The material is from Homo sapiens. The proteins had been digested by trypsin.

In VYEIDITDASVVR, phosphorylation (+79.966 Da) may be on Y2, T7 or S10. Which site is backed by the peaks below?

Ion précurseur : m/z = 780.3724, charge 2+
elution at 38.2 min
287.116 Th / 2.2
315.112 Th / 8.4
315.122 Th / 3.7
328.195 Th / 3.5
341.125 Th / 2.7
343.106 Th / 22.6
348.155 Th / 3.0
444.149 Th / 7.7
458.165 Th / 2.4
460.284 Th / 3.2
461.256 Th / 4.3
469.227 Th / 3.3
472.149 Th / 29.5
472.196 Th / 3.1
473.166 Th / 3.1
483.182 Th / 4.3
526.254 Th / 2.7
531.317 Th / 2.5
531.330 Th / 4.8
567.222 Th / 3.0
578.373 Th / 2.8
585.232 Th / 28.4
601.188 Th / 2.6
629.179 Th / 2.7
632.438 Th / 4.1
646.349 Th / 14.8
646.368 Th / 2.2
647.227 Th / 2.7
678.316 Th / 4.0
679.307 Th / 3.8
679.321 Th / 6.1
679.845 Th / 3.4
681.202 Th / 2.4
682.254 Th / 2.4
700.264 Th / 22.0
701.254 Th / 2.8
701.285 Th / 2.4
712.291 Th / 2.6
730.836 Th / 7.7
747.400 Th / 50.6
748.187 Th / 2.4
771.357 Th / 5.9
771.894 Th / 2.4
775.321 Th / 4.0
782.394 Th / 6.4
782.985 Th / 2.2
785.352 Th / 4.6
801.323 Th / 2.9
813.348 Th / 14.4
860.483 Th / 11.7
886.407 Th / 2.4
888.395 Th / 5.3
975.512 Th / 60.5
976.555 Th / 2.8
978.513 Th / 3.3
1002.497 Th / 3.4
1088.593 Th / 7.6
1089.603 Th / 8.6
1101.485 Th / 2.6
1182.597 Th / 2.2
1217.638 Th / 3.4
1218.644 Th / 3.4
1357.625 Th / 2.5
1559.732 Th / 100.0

Y2 is the site: VY[Phospho]EIDITDASVVR. Agreement with b3 at 472.149, y7 at 747.400 and y9 at 975.512 is found for Y2 but not for T7. What is seen for b3 at 472.149, y7 at 747.400 and y9 at 975.512 fits Y2 and does not fit S10.

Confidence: confident, 99%
Annotated peaks: 1559.732 -> prec, 975.512 -> y9, 747.400 -> y7, 472.149 -> b3, 585.232 -> b4, 343.106 -> b2, 700.264 -> b5, 646.349 -> y6, 813.348 -> b6, 860.483 -> y8, 1089.603 -> y10 iso1, 315.112 -> a2, 730.836 -> y12 2+, 444.149 -> a3, 1088.593 -> y10, 771.357 -> prec-H2O 2+, 531.330 -> y5, 785.352 -> a6, 1217.638 -> y11, 1218.644 -> y11 iso1, 460.284 -> y4, 567.222 -> b4-H2O, 601.188 -> Y[Phospho]EID internal, 682.254 -> b5-H2O